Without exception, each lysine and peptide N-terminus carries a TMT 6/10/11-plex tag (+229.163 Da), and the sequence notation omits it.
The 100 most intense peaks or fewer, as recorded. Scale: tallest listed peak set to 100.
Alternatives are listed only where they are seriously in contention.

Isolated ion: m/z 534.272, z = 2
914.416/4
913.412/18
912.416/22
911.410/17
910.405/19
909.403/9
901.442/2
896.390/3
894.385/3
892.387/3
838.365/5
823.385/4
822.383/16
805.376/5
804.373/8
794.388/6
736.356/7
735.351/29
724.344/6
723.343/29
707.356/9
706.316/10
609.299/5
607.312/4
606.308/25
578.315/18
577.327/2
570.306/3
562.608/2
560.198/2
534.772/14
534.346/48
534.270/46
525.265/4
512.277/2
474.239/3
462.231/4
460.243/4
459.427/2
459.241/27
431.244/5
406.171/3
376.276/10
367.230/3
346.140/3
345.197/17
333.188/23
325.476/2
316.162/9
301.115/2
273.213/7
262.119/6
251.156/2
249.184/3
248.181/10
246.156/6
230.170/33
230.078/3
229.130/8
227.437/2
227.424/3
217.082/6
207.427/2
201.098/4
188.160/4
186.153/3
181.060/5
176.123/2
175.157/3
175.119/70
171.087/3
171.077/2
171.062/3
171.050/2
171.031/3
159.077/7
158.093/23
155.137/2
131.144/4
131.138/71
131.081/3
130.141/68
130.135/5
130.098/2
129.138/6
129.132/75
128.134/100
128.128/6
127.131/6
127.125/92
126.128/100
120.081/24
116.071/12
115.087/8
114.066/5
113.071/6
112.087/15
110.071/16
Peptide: DNFESAR (99%)
Modifications: only the fixed ones | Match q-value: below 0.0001 | Protein match: Reelin (RELN, P78509) | Protein's organism: Homo sapiens
Peaks accounted for: 126.128 = reporter, 128.134 = reporter, 127.125 = reporter, 129.132 = reporter, 131.138 = reporter, 175.119 = y1, 130.141 = reporter, 534.270 = precursor 2+, 230.170 = intact tag, 723.343 = y6, 735.351 = b4, 459.241 = b2, 606.308 = b3, 120.081 = immonium F, 333.188 = y3, 158.093 = y1-NH3, 578.315 = a3, 345.197 = b1, 822.383 = b5, 112.087 = immonium R-NH3, 534.772 = precursor 2+ 13C, 706.316 = y6-NH3, 707.356 = a4, 316.162 = y3-NH3, 804.373 = b5-H2O, 229.130 = y2-NH3, 159.077 = int. SA, 736.356 = b4 13C, 794.388 = a5, 246.156 = y2, 129.138 = reporter, 262.119 = int. NF, 724.344 = y6 13C, 128.128 = reporter, 217.082 = int. ES, 127.131 = reporter, 130.135 = reporter, 609.299 = y5, 805.376 = b5-H2O 13C, 431.244 = a2, 460.243 = b2 13C, 823.385 = b5 13C, 607.312 = b3 13C, 131.144 = reporter, 525.265 = precursor-H2O 2+, 462.231 = y4, 131.081 = int. SA-CO, 176.123 = y1 13C

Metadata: Organism of origin: Homo sapiens. Experimental condition: strain: HUDEP2; material: cells; mixed conditions: wild type and HBB knockout. Peptides were generated by digestion with trypsin. The measurements used LTQ Orbitrap as the mass spectrometer and HCD for fragmentation.